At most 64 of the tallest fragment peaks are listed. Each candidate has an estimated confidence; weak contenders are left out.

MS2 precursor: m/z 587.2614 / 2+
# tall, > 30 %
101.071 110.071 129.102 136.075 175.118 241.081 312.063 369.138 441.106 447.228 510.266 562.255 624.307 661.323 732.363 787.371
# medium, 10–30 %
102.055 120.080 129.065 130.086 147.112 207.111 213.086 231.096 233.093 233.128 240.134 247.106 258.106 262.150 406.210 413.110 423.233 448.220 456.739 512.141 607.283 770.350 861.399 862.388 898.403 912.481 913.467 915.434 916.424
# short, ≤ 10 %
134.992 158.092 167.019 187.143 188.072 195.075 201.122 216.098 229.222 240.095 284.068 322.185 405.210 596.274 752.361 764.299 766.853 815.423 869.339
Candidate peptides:
#1 EEQYNSTFR - secure, 99%
Mods: none | Molecular formula: C50H72N14O19 | Calculated mass: 1172.5098 Da | Error: -1.3 ppm | Cleavages seen: 7 of 8 | Order not fixed by the main ion series: none
Peak assignments: 787.371 = y6; 624.307 = y5; 101.071 = immonium Q; 175.118 = y1; 136.075 = immonium Y; 510.266 = y4; 369.138 = b3-H2O; 241.081 = b2-H2O; 102.055 = a1; 915.434 = y7; 120.080 = immonium F; 607.283 = y5-NH3; 898.403 = y7-NH3; 423.233 = y3; 406.210 = y3-NH3; 231.096 = a2; 770.350 = y6-NH3; 322.185 = y2; 158.092 = y1-NH3

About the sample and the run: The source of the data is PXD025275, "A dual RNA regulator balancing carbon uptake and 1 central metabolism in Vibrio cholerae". Sampled organism(s): Vibrio cholerae O1 biovar El Tor str. N16961. Sample details: material: cell lysate immunoprecipitate; genotype: wild type with SPA-tagged vcdP over-expression plasmid; treatment: anti-FLAG pull-down; medium: LB; time: mid-log phase. Protein digestion was performed with trypsin. The spectra come from Q Exactive Plus, and fragmentation was by HCD.